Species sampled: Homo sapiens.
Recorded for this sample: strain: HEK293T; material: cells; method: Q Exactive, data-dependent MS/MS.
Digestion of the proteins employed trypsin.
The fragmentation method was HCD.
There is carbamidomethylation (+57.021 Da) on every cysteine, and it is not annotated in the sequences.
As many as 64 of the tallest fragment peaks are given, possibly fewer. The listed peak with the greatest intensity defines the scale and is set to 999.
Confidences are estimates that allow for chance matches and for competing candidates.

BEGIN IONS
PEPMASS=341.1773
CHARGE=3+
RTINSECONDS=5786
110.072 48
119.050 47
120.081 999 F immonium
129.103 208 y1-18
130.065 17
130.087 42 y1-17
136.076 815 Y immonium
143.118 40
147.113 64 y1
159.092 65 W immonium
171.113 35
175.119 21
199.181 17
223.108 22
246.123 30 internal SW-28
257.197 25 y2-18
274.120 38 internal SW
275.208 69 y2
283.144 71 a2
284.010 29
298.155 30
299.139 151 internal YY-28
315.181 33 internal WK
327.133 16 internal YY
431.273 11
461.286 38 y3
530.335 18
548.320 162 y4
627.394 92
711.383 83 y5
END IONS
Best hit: FYYSWKK (confidence 99%)
Calculated monoisotopic mass: 1020.5069 Da
Bond coverage: 5 of 6
Measured neutral mass: 1020.510 Da
Order not shown by the fragments: F1-Y2